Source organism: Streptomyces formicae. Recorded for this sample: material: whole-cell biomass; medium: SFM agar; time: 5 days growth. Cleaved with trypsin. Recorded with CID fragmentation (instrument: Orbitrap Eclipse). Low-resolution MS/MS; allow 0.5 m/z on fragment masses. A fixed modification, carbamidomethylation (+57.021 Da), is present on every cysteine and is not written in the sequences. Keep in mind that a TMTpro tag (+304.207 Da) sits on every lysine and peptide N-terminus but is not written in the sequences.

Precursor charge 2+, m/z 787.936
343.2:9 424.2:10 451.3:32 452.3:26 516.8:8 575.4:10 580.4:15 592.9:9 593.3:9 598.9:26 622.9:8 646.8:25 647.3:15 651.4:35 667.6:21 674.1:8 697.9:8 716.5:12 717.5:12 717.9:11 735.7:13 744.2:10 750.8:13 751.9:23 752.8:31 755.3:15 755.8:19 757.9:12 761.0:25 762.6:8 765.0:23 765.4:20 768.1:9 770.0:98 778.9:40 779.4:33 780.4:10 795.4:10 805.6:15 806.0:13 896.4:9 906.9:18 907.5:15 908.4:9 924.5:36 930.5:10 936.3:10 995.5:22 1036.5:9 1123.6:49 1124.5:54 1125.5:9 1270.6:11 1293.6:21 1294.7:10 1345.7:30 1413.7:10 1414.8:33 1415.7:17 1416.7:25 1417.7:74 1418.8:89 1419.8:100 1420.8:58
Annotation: y1 451.3, y2 580.4, y3 651.4, y4 780.4, y6 1036.5, y7 1123.6, b1 452.3, b4 795.4, b5 924.5, b6 995.5, b7 1124.5, b5-NH3 907.5, a1 424.2, p-H2O²⁺ 778.9, b7 M+1 1125.5
Putative IDs:
1) FSQQEAEK | 0.99
Mods: only the fixed ones
Share of listed intensity explained: 25%
Backbone bonds with an ion: 6 of 7
Species: Streptomyces formicae
Termini: one end was not made by the enzyme
Order not shown by the fragments: none